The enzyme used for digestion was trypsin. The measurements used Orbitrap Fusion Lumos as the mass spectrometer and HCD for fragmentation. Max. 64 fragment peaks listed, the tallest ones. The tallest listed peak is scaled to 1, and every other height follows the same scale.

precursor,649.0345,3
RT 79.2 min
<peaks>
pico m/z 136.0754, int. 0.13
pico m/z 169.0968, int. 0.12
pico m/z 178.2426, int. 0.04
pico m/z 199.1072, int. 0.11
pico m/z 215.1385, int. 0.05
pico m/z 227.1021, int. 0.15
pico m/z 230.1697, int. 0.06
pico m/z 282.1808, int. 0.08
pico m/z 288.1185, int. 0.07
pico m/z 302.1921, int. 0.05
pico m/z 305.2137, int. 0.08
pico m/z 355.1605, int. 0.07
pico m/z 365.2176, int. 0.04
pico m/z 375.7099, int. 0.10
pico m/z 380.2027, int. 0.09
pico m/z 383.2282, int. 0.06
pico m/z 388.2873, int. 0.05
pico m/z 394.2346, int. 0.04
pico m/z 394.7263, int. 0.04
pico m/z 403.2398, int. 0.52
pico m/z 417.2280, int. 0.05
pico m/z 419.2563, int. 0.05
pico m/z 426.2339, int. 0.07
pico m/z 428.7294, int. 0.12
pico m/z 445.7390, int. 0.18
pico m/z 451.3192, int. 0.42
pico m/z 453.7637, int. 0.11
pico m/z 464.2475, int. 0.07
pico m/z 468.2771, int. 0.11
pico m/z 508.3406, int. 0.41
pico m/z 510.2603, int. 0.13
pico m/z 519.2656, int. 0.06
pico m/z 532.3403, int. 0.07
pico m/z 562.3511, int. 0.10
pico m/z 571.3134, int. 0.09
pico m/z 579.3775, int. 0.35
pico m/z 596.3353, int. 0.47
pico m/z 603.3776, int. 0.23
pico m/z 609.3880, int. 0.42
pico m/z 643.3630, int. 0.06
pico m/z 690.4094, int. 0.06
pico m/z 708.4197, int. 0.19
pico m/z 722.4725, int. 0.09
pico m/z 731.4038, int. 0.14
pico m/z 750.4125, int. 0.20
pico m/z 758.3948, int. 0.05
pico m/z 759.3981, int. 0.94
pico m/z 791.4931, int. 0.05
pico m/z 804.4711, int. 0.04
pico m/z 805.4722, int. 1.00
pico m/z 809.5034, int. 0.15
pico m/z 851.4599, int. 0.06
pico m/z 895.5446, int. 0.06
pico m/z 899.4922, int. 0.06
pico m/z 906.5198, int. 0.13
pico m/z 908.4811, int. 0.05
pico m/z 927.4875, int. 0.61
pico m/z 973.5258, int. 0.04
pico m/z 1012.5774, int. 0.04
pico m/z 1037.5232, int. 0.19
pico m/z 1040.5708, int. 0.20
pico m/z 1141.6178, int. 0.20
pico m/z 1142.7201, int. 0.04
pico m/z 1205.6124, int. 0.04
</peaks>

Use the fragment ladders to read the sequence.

The neutral mass calculated from the precursor m/z 649.0345 and charge 3+ is 1944.082 Da.

Reading from the C-terminal end, the y series starts at water plus a proton (19.018):
y1 451.3192: +432.3014 = K(+304.21)
y2 508.3406: +57.0214 = G
y3 609.3880: +101.0474 = T
y4 722.4725: +113.0845 = L/I
y5 809.5034: +87.0309 = S
MH+ exceeds the last y ion by 1135.59, corresponding to residues left unassigned

b-ion ladder, read starting at the N-terminus, from a single proton (1.007):
b1 419.2563: +418.2490 = N with the terminal +304.21
b2 532.3403: +113.0840 = L/I
b3 603.3776: +71.0373 = A
b4 750.4125: +147.0349 = M(+15.99)
b5 851.4599: +101.0474 = T
b6 908.4811: +57.0212 = G
b7 1037.5232: +129.0421 = E

Given the precursor mass, the b ion at 1037.5232 and the y ion at 809.5034 break bonds that are 99.07 apart: V

For the matched peptide, (tmtpro)-NLAM(ox)TGEVSLTGK(tmtpro), the calculated mass is 1944.085 Da. The mass differences alone cannot distinguish L from I.

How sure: 99%
Fragment annotation:
| m/z | ion |
|---|---|
| 451.3192 | y1+ |
| 609.3880 | y3+ |
| 508.3406 | y2+ |
| 603.3776 | b3+ |
| 750.4125 | b4+ |
| 1037.5232 | b7+ |
| 809.5034 | y5+ |
| 722.4725 | y4+ |
| 305.2137 | cleaved tag |
| 532.3403 | b2+ |
| 288.1185 | internal TGE |
| 851.4599 | b5+ |
| 643.3630 | prec-NH3+++ |
| 791.4931 | y5-H2O+ |
| 908.4811 | b6+ |
| 419.2563 | b1+ |
| 1205.6124 | b9-H2O+ |
| 973.5258 | b7-CH4SO+ |